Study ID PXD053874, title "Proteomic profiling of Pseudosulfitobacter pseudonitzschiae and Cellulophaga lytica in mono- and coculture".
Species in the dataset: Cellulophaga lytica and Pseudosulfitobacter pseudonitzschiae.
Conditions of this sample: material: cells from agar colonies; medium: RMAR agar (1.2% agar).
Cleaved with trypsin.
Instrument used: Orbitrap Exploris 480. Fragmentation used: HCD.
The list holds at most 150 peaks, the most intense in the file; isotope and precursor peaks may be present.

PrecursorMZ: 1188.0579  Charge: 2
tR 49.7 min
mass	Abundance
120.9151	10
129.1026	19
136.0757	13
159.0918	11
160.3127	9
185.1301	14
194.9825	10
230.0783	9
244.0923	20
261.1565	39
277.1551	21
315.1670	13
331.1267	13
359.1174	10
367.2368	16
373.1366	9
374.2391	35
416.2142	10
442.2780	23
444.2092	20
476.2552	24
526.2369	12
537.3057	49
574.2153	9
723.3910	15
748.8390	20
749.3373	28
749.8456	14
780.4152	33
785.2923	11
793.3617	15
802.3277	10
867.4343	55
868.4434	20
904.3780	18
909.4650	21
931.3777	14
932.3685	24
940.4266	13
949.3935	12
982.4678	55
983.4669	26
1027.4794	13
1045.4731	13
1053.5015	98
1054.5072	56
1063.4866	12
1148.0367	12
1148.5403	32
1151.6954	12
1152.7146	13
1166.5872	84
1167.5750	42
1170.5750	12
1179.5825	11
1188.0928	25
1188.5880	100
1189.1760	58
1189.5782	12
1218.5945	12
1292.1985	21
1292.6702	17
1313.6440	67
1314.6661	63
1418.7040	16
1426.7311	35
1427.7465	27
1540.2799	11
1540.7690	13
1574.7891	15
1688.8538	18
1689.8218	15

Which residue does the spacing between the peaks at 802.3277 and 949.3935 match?
The separation is 147.0658, consistent with phenylalanine (F) at residue mass 147.0684.

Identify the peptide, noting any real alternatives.
* ISNEGGEDFLFLADSGWYLNK (confidence 90%)

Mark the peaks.
261.1565	y2 +NK
374.2391	y3 +L
537.3057	y4 +Y
723.3910	y5 +W
780.4152	y6 +G
867.4343	y7 +S
982.4678	y8 +D
1053.5015	y9 +A
1166.5872	y10 +L
1313.6440	y11 +F
1426.7311	y12 +L
1688.8538	y14 +DF
315.1670	b3 +ISN
444.2092	b4 +E
802.3277	b8
949.3935	b9 +F
129.1026	y1-H2O
785.2923	b8-NH3
931.3777	b9-H2O
932.3685	b9-NH3
416.2142	a4
185.1301	int. LA
244.0923	int. NE
277.1551	int. YL
331.1267	int. SNE
373.1366	int. EGGE
136.0757	imm. Y
159.0918	imm. W
868.4434	y7 isotope
983.4669	y8 isotope
1054.5072	y9 isotope
1427.7465	y12 isotope

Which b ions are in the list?
b3, b4, b8 and b9.

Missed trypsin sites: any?
Count: 0.